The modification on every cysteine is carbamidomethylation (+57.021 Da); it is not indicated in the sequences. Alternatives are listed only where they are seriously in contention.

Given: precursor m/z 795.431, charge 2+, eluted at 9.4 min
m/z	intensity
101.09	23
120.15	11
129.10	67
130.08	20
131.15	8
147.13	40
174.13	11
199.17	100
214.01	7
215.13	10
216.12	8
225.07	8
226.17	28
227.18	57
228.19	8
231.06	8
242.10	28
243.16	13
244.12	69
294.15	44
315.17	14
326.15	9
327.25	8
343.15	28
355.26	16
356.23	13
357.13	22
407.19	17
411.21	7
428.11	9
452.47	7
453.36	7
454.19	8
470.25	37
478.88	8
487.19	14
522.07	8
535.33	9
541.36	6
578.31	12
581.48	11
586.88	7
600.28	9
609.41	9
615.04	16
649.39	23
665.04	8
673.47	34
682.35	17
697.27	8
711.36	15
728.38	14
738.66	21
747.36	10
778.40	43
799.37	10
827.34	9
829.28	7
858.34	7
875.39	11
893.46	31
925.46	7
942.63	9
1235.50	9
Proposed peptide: LLQDVQDENKLFK (99%)
PTMs: none | Elemental formula: C71H116N18O23 | Share of listed intensity explained: 51% | Backbone bonds with an ion: 10 of 12 | Neutral mass: 1588.847 Da | Residues the ladder does not order: V5-Q6
Assignments:
101.09	23	unassigned
120.15	11	F immonium
129.10	67	y1-H2O
130.08	20	unassigned
131.15	8	unassigned
147.13	40	y1
174.13	11	unassigned
199.17	100	a2
214.01	7	unassigned
215.13	10	unassigned
216.12	8	unassigned
225.07	8	unassigned
226.17	28	unassigned
227.18	57	b2
228.19	8	unassigned
231.06	8	unassigned
242.10	28	unassigned
243.16	13	unassigned
244.12	69	unassigned
294.15	44	y2
315.17	14	unassigned
326.15	9	unassigned
327.25	8	unassigned
343.15	28	unassigned
355.26	16	b3
356.23	13	unassigned
357.13	22	unassigned
407.19	17	y3
411.21	7	unassigned
428.11	9	unassigned
452.47	7	unassigned
453.36	7	b4-NH3
454.19	8	unassigned
470.25	37	b4
478.88	8	unassigned
487.19	14	unassigned
522.07	8	unassigned
535.33	9	y4
541.36	6	a5
578.31	12	unassigned
581.48	11	unassigned
586.88	7	unassigned
600.28	9	unassigned
609.41	9	y10-H2O^2+
615.04	16	unassigned
649.39	23	y5
665.04	8	unassigned
673.47	34	y11-H2O^2+
682.35	17	y11^2+
697.27	8	b6
711.36	15	unassigned
728.38	14	unassigned
738.66	21	unassigned
747.36	10	unassigned
778.40	43	y6
799.37	10	unassigned
827.34	9	unassigned
829.28	7	unassigned
858.34	7	unassigned
875.39	11	y7-H2O
893.46	31	y7
925.46	7	unassigned
942.63	9	unassigned
1235.50	9	y10

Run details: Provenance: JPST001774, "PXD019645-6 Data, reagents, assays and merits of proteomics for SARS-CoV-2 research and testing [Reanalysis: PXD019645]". Digestion of the proteins employed trypsin. Acquisition was done on Orbitrap Fusion Lumos. The fragment scans are low resolution (about ±0.5 m/z).